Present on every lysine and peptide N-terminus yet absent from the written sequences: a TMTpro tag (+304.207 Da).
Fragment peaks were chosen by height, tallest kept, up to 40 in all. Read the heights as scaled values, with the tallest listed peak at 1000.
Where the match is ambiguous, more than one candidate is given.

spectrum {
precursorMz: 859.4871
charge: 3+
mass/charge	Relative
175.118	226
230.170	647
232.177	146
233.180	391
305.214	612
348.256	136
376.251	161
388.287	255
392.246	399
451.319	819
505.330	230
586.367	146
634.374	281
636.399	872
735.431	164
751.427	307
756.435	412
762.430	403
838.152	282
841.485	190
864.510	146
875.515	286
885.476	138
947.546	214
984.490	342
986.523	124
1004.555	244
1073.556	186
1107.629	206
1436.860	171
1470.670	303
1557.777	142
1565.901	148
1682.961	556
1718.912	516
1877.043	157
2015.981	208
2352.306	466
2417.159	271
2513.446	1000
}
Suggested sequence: SIEQLEKEM(ox)LN(deam)GQK
ID confidence: 99%
Precursor mass error: +1.8 ppm
Matched intensity: 43%
Cleavages seen: 12 of 13
From protein: Glycerol-3-phosphate dehydrogenase [NAD(+)], cytoplasmic (Gpd1, P13707)
Position in protein: 283-296
Organism: Mus musculus
Neutral mass: 2575.439 Da
Fragment assignments: 451.319 [y1], 636.399 [y3], 751.427 [y4], 864.510 [y5], 392.246 [b1], 505.330 [b2], 634.374 [b3], 762.430 [b4], 875.515 [b5], 1004.555 [b6], 1436.860 [b7], 1565.901 [b8], 947.546 [y6-CH4SO], 1877.043 [b11-CH4SO], 838.152 [prec-CH4SO+++], 305.214 [tag ion]

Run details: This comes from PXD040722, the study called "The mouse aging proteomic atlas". Taxonomy: Mus musculus. The sample: strain: C57BL/6J; genotype: wild type; mixed in run: ages 6, 15, 24 and 30 months. The protease used was trypsin. Data were collected on Orbitrap Fusion Lumos.